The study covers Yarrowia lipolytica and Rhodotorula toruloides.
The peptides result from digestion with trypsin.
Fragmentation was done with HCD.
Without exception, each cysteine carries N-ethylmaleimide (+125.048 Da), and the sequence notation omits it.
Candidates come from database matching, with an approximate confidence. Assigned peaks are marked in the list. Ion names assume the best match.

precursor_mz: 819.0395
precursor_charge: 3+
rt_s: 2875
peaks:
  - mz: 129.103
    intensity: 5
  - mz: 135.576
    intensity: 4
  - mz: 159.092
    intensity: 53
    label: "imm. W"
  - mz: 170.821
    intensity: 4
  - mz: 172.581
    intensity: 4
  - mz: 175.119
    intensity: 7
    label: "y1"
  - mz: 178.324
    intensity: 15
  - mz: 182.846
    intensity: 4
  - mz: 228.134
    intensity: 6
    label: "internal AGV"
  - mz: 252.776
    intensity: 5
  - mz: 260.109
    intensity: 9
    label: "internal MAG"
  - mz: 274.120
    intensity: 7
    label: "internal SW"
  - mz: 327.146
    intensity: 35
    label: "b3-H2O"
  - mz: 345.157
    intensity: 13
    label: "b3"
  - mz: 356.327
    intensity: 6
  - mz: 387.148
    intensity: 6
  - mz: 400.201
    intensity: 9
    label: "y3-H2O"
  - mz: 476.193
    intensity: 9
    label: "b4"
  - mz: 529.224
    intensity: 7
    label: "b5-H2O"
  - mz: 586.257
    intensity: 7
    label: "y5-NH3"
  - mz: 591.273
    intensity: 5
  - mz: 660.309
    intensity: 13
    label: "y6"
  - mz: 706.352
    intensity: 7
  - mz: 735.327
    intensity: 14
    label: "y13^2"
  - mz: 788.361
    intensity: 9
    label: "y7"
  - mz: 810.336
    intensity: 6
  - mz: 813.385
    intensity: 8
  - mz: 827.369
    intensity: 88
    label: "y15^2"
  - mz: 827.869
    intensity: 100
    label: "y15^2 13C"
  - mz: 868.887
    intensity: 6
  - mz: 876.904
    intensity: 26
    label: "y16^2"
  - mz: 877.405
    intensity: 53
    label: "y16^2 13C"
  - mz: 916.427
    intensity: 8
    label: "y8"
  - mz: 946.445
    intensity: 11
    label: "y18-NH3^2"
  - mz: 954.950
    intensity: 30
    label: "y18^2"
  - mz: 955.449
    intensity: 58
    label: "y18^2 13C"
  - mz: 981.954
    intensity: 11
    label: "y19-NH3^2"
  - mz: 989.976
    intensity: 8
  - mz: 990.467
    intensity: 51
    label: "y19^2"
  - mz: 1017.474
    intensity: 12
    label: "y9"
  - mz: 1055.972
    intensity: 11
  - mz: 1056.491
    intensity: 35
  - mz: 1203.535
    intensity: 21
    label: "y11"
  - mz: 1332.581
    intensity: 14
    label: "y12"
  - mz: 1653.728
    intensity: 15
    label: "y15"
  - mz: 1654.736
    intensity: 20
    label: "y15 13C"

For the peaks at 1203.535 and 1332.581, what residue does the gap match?
The residue mass of glutamate (E) is 129.043, which matches the gap of 129.046.

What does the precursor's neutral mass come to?
(m/z − 1.00728) × 3 = 2454.097 Da.

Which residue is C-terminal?
R = arginine.

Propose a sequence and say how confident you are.
1. ASWMAGVVPSHEGETQQGNANER (0.99)

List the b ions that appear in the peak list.
b3 and b4.

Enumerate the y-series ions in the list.
y1, y6, y7, y8, y9, y11, y12, y13, y15, y16, y18 and y19.

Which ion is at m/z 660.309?
The ion at m/z 660.309 is y6, corresponding to the last 6 residues (GNANER), charge 1+.